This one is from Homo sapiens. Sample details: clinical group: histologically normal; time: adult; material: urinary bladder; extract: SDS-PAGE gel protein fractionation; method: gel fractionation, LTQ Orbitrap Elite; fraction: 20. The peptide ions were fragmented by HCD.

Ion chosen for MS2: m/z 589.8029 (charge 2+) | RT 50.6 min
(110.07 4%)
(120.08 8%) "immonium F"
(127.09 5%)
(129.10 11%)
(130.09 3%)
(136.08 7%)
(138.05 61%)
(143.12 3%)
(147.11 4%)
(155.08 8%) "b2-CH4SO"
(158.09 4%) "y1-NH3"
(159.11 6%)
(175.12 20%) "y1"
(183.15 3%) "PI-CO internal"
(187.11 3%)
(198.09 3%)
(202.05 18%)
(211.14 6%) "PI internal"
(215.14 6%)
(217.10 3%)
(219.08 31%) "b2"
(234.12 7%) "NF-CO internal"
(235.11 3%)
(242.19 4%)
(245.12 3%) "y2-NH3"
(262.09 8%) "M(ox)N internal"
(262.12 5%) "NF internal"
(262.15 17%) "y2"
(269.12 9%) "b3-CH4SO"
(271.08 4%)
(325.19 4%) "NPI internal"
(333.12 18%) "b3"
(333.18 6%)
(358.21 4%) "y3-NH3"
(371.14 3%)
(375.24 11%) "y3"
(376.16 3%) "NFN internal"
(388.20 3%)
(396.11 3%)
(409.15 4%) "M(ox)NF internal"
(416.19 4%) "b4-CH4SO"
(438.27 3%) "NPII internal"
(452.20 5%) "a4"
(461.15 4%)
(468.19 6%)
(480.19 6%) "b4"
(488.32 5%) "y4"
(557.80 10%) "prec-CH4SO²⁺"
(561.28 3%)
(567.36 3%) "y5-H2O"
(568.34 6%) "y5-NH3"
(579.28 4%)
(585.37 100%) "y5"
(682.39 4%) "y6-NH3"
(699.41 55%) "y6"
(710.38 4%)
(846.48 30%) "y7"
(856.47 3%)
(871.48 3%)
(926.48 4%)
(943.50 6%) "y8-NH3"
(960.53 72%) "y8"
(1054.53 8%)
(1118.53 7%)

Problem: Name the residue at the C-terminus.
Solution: Arginine, symbol R.

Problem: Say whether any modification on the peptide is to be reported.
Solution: Yes. What should be reported: oxidation on M2.

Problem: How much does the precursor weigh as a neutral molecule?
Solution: It is 1177.591 Da, since (m/z − 1.00728) × 2 gives that value.

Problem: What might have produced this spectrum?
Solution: AM(ox)NFNPIISR, probability 99%

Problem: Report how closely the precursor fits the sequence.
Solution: The computed m/z is 589.8030; the error is therefore -0.1 ppm.

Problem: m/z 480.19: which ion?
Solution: The peak at m/z 480.19 belongs to b4, i.e. the first 4 residues (AMNF), charge 1+.

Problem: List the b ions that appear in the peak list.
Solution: b2, b3 and b4.